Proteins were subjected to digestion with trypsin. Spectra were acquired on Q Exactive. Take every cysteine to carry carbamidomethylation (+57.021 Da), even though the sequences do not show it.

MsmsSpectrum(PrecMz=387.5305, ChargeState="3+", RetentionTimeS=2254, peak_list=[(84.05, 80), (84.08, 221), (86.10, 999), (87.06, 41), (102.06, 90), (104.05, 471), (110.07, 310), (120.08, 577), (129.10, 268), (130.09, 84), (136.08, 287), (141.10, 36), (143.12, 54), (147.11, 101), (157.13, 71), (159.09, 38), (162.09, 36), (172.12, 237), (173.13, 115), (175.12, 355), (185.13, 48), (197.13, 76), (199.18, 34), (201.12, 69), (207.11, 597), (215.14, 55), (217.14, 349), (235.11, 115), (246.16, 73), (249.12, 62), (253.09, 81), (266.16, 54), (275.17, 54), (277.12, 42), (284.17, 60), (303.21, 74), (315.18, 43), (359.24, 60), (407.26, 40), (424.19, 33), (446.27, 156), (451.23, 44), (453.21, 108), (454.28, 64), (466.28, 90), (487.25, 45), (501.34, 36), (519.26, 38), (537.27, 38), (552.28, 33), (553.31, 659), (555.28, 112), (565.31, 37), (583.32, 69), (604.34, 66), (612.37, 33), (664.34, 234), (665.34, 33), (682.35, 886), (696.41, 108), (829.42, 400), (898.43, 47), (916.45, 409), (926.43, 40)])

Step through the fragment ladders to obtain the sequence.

The precursor's neutral mass is 1159.570 Da, given m/z 387.5305 and charge 3+.

y ions in order from the C-terminus, measured from water plus a proton (19.018):
y1 175.12: +156.10 = R
y2 303.21: +128.09 = K
y3 466.28: +163.07 = Y
y4 553.31: +87.03 = S
y5 682.35: +129.04 = E
y6 829.42: +147.07 = F
y7 916.45: +87.03 = S
Remaining mass between the last y ion and MH+: 244.13 = a mass that would fit F + P, or L/I + M

What the steps support is [244.13 Da]SFESYKR; they leave the rest open.

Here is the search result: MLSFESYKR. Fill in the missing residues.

- ML: calculated 244.125, observed 244.13
Its calculated mass is 1159.570 Da, and the precursor gives 1159.570.

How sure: 99%
Peak labels:
| m/z | ion |
|---|---|
| 84.05 | imm E-H2O |
| 84.08 | imm K-NH3 |
| 86.10 | imm L/I |
| 102.06 | imm E |
| 104.05 | imm M |
| 120.08 | imm F |
| 136.08 | imm Y |
| 173.13 | LS-CO internal |
| 175.12 | y1+ |
| 201.12 | LS internal |
| 207.11 | SF-CO internal |
| 217.14 | a2+ |
| 235.11 | SF internal |
| 249.12 | FE-CO internal |
| 277.12 | FE internal |
| 303.21 | y2+ |
| 466.28 | y3+ |
| 553.31 | y4+ |
| 664.34 | y5-H2O+ |
| 682.35 | y5+ |
| 829.42 | y6+ |
| 916.45 | y7+ |